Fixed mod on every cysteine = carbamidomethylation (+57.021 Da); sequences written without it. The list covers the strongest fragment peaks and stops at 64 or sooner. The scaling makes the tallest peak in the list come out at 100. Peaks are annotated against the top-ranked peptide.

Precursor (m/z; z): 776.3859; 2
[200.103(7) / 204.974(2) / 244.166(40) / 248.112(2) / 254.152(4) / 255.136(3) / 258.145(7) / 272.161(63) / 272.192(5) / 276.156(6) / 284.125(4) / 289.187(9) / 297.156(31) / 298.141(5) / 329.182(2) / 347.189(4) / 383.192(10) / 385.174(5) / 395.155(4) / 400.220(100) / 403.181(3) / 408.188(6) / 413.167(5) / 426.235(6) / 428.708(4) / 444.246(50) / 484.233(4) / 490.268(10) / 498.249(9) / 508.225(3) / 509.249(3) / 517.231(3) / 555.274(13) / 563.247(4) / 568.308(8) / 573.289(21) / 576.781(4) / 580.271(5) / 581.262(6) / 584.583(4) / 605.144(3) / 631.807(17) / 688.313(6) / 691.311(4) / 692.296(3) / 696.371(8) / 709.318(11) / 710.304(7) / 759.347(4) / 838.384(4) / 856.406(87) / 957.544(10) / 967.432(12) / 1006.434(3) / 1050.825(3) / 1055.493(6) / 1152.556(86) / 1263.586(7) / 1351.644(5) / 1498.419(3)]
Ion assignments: y2 +EK 276.156, y3 +A 347.189, y4 +P 444.246, y5 +E 573.289, y6 +D 688.313, y7 +A 759.347, y8 +P 856.406, y8²⁺ 428.708, y10 +AQ 1055.493, y11 +P 1152.556, y11²⁺ 576.781, y13 +AQ 1351.644, b2 +K[+72.0211]A 272.161, b3 +Q 400.220, b5 +PA 568.308, b6 +Q 696.371, y2-H2O 258.145, y3-H2O 329.182, y4-H2O 426.235, y5-H2O 555.274, y8-H2O 838.384, y9-NH3 967.432, y12-NH3 1263.586, y12-H2O²⁺ 631.807, b2-H2O 254.152, b2-NH3 255.136, b3-NH3 383.192, a2 244.166, internal-AQ 200.103, internal-PAD 284.125, internal-AQP 297.156, internal-EPA 298.141, internal-PADE 413.167, internal-PAQPAD 580.271
Candidate sequences: {"K[+72.0211]AQPAQPADEPAEK": "75%"}
Measured neutral mass: 1550.757 Da

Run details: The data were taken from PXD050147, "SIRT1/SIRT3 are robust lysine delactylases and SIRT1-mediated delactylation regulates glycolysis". Derived from Homo sapiens. Experimental condition: strain: HepG2; material: cells; health: hepatoblastoma; genotype: SIRT1 knockout; extract: lysine lactylation peptide enrichment (pan anti-Kla). Proteins were digested with trypsin. The instrument was Q Exactive HF, and the fragmentation method was HCD.